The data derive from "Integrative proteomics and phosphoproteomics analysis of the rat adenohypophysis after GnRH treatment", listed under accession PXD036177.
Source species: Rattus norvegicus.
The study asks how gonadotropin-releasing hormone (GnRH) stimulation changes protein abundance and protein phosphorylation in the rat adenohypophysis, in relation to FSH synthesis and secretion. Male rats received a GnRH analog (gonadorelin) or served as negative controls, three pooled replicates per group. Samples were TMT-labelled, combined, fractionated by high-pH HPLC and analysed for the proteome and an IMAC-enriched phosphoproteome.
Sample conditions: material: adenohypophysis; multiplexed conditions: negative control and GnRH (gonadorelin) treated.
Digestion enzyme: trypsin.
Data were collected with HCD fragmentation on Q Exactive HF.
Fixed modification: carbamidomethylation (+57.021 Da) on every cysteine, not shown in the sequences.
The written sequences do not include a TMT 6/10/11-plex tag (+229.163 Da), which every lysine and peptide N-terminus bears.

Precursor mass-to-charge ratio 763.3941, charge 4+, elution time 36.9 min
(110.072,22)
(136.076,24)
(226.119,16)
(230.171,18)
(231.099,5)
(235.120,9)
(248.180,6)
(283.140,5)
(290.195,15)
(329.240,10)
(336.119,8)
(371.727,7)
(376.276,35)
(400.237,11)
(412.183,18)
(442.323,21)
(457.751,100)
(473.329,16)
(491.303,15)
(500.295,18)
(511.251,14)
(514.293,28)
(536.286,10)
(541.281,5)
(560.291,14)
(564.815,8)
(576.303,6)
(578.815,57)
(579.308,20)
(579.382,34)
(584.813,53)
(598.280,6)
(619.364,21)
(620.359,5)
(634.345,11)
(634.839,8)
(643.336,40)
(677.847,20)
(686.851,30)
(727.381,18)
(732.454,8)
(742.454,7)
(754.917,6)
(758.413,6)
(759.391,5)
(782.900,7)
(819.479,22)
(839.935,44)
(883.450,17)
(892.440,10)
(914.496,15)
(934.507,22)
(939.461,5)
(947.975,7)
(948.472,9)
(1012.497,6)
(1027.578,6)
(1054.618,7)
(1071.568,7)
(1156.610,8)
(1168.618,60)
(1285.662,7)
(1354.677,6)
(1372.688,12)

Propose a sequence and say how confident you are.
- VLHYGDLEESPQGEVPHDSLQDK - 0.99

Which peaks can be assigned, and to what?
376.276 (y1), 491.303 (y2), 619.364 (y3), 819.479 (y5), 934.507 (y6), 1071.568 (y7), 536.286 (y7(2+)), 1168.618 (y8), 584.813 (y8(2+)), 634.345 (y9(2+)), 727.381 (y11(2+)), 839.935 (y13(2+)), 560.291 (y13(3+)), 883.450 (y14(2+)), 947.975 (y15(2+)), 1012.497 (y16(2+)), 329.240 (b1), 442.323 (b2), 579.382 (b3), 290.195 (b3(2+)), 371.727 (b4(2+)), 400.237 (b5(2+)), 914.496 (b6), 457.751 (b6(2+)), 1027.578 (b7), 514.293 (b7(2+)), 578.815 (b8(2+)), 1285.662 (b9), 643.336 (b9(2+)), 1372.688 (b10), 686.851 (b10(2+)), 892.440 (b14(2+)), 576.303 (y8-NH3(2+)), 782.900 (y12-NH3(2+)), 939.461 (y15-NH3(2+)), 1354.677 (b10-H2O), 677.847 (b10-H2O(2+)), 226.119 (internal PQ), 235.120 (internal PH), 283.140 (internal PQG), 336.119 (internal YGD), 412.183 (internal PQGE), 511.251 (internal PQGEV), 110.072 (imm(H)), 136.076 (imm(Y)), 230.171 (cleaved tag), 948.472 (y15(2+)+i)

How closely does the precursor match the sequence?
Error in ppm: +2.4 (calculated m/z 763.3922).

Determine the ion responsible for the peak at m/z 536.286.
m/z: 536.286 | Ion: y7(2+) | Description: the last 7 residues (HDSLQDK), charge 2+